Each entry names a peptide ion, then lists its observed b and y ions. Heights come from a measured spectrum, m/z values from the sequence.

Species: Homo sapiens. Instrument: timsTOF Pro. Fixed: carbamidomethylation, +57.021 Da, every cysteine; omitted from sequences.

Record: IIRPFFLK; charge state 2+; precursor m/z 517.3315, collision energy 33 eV
227.175 14 b2
260.197 20 y2
383.277 57 b3
480.329 13 b4
627.398 100 b5
651.386 3 y5
774.466 37 b6
807.488 13 y6
887.550 7 b7
920.572 8 y7

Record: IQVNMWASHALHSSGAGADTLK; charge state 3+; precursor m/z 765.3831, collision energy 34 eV
242.150 61 b2
341.218 38 b3
455.261 28 b4
522.259 56 y11++
547.309 51 y5
569.777 61 b10++
586.302 33 b5
604.330 40 y6
614.320 6 y13++
675.367 27 y7
682.849 46 y14++
694.848 35 b12++
726.365 46 y15++
732.389 20 y8
761.884 100 y16++
772.381 25 b6
810.391 37 b15++
819.421 18 y9
843.418 34 b7
854.924 7 y17++
906.453 45 y10
920.444 34 y18++
967.452 34 b19++
977.465 50 y19++
1017.976 36 b20++
1027.000 63 y20++
1043.512 20 y11
1067.509 31 b9
1074.518 22 b21++
1091.029 28 y21++
1138.546 15 b10
1227.633 31 y13
1251.630 6 b11
1364.692 15 y14
1522.761 23 y16

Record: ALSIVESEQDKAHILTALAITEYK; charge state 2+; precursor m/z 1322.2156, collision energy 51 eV
613.356 100 b6
724.388 52 y6
837.472 54 y7
908.509 80 y8
1072.516 33 b10